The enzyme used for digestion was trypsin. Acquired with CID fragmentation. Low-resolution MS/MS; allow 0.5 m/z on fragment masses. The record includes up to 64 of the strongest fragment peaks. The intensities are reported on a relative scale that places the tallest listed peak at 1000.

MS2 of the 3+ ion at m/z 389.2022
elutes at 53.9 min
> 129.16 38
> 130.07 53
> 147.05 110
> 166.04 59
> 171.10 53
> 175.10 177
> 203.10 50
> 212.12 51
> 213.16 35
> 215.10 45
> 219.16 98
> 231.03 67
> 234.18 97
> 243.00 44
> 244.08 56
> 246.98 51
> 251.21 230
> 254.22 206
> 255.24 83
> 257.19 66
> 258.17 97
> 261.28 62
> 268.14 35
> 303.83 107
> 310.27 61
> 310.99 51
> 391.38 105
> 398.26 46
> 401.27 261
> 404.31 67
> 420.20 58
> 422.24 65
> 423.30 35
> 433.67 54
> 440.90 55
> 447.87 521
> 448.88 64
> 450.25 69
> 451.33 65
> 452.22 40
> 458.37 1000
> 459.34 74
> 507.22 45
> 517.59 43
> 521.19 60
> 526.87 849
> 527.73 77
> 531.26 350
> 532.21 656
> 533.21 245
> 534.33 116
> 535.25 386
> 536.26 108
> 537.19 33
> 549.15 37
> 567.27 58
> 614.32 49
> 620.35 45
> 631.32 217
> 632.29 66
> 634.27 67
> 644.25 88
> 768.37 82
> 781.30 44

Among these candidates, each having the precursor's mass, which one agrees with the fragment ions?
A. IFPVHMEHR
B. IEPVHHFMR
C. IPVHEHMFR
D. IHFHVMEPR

IHFHVMEPR, candidate D.

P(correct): 99%
Labelled peaks:
y1 175.10
b2 251.21
y2-H2O 254.22
b4 2+ 268.14
b3 398.26
y3 401.27
b7 2+ 447.87
y7 2+ 458.37
y8 2+ 526.87
y4 532.21
y4 M+1 533.21
b4 535.25
b4 M+1 536.26
y5 631.32
y5 M+1 632.29
b5 634.27
y6 768.37